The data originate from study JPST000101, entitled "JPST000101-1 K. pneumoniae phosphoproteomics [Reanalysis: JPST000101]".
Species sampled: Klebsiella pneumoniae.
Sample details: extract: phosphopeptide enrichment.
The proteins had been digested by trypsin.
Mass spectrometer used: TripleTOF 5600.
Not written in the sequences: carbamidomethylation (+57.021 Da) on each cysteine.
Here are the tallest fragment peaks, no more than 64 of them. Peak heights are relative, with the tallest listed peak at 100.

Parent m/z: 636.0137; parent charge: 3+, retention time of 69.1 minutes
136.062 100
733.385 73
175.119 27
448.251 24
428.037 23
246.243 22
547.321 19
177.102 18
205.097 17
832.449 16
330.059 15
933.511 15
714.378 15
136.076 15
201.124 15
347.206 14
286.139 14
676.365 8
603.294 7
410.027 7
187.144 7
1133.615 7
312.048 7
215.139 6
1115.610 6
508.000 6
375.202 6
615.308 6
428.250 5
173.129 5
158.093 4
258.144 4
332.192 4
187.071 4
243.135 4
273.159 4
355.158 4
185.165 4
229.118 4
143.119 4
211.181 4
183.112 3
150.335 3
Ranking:
1. GFIGIDGISLTVGEVTATR (prob. 0.99)
Modified residues: none | Error: -0.8 ppm | Backbone bonds with an ion: 11 of 18 | Measured neutral mass: 1905.019 Da | Stretches of unproven order: G1-F2, I3-G4, I5-I8, S9-L10, A17-T18
Assignments: y1 at 175.119, y3 at 347.206, y4 at 448.251, y5 at 547.321, y6 at 676.365, y7 at 733.385, y8 at 832.449, y9 at 933.511, y11 at 1133.615, b2 at 205.097, b4 at 375.202, y1-NH3 at 158.093, y11-H2O at 1115.610, a2 at 177.102, int. IS-CO at 173.129, int. IS-H2O at 183.112, int. GE at 187.071, int. LT-CO at 187.144, int. IS at 201.124, int. LT at 215.139, int. ID at 229.118, int. GIS at 258.144, int. GID at 286.139